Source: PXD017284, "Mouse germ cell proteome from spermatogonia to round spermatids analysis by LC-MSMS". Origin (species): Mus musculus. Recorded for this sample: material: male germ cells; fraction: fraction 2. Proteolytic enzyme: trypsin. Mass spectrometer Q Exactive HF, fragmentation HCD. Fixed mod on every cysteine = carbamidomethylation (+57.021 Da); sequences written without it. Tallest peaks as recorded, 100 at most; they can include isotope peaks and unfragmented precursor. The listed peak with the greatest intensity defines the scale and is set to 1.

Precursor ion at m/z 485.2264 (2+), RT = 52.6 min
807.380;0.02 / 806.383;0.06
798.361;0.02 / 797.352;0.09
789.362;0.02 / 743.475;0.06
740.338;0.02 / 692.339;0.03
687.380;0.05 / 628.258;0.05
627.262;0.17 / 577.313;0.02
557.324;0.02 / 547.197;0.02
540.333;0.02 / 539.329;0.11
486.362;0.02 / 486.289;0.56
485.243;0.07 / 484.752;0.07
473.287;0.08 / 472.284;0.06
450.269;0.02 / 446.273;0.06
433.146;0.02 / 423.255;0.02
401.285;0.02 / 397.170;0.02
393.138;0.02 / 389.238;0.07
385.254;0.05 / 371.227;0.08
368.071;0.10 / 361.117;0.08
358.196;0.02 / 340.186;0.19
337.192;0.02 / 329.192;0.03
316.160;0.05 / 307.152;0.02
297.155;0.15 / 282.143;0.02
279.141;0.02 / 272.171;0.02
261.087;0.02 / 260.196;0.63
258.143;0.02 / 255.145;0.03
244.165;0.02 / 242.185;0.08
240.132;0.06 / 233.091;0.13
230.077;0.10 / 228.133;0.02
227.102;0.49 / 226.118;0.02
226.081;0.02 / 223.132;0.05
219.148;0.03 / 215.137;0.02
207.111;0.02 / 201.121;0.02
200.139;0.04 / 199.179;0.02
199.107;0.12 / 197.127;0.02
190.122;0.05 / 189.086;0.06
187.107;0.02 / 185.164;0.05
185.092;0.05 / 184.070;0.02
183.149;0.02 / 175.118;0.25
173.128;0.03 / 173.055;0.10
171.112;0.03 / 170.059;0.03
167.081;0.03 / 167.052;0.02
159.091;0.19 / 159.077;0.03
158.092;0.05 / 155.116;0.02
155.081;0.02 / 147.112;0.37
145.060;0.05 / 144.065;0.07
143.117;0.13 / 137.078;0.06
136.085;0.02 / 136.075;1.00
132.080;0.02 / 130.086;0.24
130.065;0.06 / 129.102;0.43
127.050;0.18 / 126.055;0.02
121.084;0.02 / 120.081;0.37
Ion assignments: 147.112 is y1 +K | 260.196 is y2 +L | 446.273 is y3 +W | 577.313 is y4 +M | 692.339 is y5 +D | 806.383 is y6 +N | 393.138 is b3 +YND | 129.102 is y1-H2O | 130.086 is y1-NH3 | 242.185 is y2-H2O | 789.362 is y6-NH3 | 261.087 is b2-NH3 | 361.117 is NDM internal | 547.197 is NDMW internal | 136.075 is Y immonium | 159.091 is W immonium | 137.078 is Y immonium iso1 | 807.380 is y6 iso1
Peptide: YNDMWLK
Match confidence: almost certain
Molecular formula: C45H64N10O12S; Theoretical neutral mass: 968.4426 Da; Error: -4.5 ppm; Matched intensity: 38%; Protein: Protein polybromo-1 (Pbrm1, Q8BSQ9); Residues: 1153-1159; Precursor neutral mass: 968.438 Da; Residues whose order the peaks leave open: none